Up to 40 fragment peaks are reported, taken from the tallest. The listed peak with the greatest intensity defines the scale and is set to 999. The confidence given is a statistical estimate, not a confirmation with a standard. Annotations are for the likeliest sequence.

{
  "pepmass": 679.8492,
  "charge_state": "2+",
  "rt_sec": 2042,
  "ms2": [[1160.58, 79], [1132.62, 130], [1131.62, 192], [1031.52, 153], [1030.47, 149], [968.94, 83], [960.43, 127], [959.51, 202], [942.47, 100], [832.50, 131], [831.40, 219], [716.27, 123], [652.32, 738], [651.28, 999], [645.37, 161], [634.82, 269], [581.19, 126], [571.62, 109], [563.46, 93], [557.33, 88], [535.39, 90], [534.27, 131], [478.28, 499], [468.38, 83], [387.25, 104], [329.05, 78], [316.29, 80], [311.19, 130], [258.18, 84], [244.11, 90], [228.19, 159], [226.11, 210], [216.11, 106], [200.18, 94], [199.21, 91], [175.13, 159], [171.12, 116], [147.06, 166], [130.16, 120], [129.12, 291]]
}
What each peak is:
- y1, 175.13
- a2, 200.18
- b2, 228.19
- b3-H2O, 311.19
- b3, 329.05
- y3, 387.25
- y10-H2O++, 557.33
- y5, 645.37
- y6, 716.27
- y7, 831.40
- y7 isotope, 832.50
- y8-NH3, 942.47
- y8, 959.51
- y8 isotope, 960.43
- y9, 1030.47
- y10, 1131.62
- y10 isotope, 1132.62
Plausible peptides:
1. LNTAQDAEEVIR: 0.99
Modified residues: none
Molecular formula: C56H95N17O22
Explained intensity: 33%
Cleavages seen: 8 of 11
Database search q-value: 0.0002
Precursor neutral mass: 1357.684 Da

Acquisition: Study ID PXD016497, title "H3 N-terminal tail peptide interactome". Sample organism: Xenopus laevis. Recorded for this sample: material: egg extract; extract: biotinylated H3.3 N-terminal tail peptide pull-down, streptavidin beads. Peptides were produced with trypsin as the protease. MS/MS on Orbitrap Fusion, fragmentation by HCD. Fragment m/z values are accurate only to about 0.5.